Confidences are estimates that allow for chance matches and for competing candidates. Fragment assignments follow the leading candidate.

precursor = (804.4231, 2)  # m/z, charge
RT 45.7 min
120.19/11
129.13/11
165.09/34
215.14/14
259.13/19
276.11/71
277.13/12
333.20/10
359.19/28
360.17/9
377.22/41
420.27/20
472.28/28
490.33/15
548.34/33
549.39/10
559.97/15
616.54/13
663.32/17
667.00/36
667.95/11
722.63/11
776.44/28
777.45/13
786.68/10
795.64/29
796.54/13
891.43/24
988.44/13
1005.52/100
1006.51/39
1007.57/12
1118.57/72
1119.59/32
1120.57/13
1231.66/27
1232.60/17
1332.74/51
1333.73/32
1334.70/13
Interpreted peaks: 1005.52 = y9; 1118.57 = y10; 276.11 = b2; 1332.74 = y12; 377.22 = b3; 1006.51 = y9 isotope; 667.00 = y12++; 548.34 = y5; 1119.59 = y10 isotope; 1333.73 = y12 isotope; 795.64 = p-H2O++; 359.19 = b3-H2O; 472.28 = b4-H2O; 776.44 = y7; 1231.66 = y11; 891.43 = y8; 420.27 = y4; 259.13 = b2-NH3; 1232.60 = y11 isotope; 663.32 = y6; 559.97 = y10++; 490.33 = b4; 215.14 = y2-NH3; 616.54 = y11++; 988.44 = y9-NH3; 777.45 = y7 isotope; 549.39 = y5 isotope; 333.20 = y3
Candidate: FQTLINDLDKSTGR, probability 99%
Modified residues: none | Calculated monoisotopic mass: 1606.8315 Da | Mass error: +0.1 ppm | Share of listed intensity explained: 84% | Taxon: Homo sapiens | Measured neutral mass: 1606.832 Da

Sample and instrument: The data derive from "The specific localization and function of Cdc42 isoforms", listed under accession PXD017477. Species of origin: Homo sapiens. Sample details: strain: HEK; material: cell lysate; extract: GFP-Trap immunoprecipitation, on-bead trypsin/LysC digest; time: 2 days after transfection. Proteolytic enzyme: trypsin. Peptides were fragmented with HCD and the spectra were recorded on Orbitrap Fusion. The fragment scans are low resolution (about ±0.5 m/z).